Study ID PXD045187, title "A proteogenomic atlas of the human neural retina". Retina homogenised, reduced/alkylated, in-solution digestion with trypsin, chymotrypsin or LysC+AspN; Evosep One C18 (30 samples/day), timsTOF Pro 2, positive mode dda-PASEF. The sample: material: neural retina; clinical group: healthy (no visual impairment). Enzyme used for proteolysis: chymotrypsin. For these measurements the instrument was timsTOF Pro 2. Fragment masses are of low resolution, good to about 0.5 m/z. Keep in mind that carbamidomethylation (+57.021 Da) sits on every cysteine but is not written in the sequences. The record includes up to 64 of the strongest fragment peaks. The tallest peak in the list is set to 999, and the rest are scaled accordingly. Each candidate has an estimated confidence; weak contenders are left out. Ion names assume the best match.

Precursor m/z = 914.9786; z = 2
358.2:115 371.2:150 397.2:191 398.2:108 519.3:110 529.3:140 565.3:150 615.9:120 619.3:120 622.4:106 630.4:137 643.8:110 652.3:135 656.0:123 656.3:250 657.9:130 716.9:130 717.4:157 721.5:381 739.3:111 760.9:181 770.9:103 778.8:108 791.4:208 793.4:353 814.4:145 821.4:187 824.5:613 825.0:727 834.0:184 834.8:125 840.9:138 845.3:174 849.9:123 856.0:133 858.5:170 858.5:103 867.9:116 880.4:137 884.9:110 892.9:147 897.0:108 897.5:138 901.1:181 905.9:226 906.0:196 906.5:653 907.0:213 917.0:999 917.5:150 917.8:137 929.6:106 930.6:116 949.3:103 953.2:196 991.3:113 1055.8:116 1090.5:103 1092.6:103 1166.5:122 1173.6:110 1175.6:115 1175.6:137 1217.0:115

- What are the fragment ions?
  y3	397.2
b6	622.4
y6	656.3
b7	721.5
b16^2	824.5
b8	858.5
parent-18^2	906.5
b9	929.6
y10-18	1090.5
b11	1173.6

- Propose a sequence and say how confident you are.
  1) RPGLVVVHAEDGTTSKY [firm]

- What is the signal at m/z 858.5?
  m/z 858.5 represents b8, namely the first 8 residues (RPGLVVVH), charge 1+.

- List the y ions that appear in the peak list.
  y3 and y6.